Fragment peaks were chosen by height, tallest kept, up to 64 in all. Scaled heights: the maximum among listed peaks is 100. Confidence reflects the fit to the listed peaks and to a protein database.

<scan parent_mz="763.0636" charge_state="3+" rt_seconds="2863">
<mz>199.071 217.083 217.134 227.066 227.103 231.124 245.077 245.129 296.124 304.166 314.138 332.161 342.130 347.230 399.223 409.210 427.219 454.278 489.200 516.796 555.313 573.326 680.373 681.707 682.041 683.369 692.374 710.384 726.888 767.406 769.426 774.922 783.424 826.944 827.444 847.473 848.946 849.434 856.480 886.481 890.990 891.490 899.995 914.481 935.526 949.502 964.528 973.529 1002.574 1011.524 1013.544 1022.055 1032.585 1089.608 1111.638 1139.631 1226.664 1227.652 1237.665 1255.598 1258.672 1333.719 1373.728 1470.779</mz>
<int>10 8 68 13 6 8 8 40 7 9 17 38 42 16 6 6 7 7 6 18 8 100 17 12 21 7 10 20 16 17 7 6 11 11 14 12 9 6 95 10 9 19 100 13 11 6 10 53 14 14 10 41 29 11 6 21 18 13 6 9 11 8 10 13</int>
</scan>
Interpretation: (+27.99)-SEPFSPSLRPEPPKHPESIK
Reliability: favoured, 70%
Other candidates: S(+27.99)EPFSPSLRPEPPKHPESIK (outside chance, 15%)
Same sequence; the site is what is uncertain.
Protein match: Bromodomain-containing protein 4 (BRD4, O60885)
Measured neutral mass: 2286.169 Da
Fragment ions (best match): 217.083 is a2, 217.134 is internal-PF-CO, 227.066 is b2-H2O, 227.103 is internal-EP, 245.077 is b2, 245.129 is internal-PF, 314.138 is a3, 332.161 is internal-PFS, 342.130 is b3, 347.230 is y3, 427.219 is internal-PESI, 454.278 is internal-PSLR, 489.200 is b4, 516.796 is y9²⁺, 555.313 is y5-H2O, 573.326 is y5, 680.373 is internal-PSLRPE, 681.707 is y18³⁺, 682.041 is y18³⁺ M+1, 692.374 is y6-H2O, 710.384 is y6, 847.473 is y15-H2O²⁺, 856.480 is y15²⁺, 890.990 is y16-H2O²⁺, 891.490 is y16-NH3²⁺, 899.995 is y16²⁺, 935.526 is y8, 964.528 is y17-H2O²⁺, 973.529 is y17²⁺, 1013.544 is y18-NH3²⁺, 1022.055 is y18²⁺, 1032.585 is y9, 1255.598 is b11, 1258.672 is y11

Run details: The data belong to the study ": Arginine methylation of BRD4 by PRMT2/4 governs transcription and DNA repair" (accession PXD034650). Organism: Homo sapiens. Proteins were proteolysed with trypsin. Instrument: Orbitrap Fusion Lumos (fragmentation by HCD).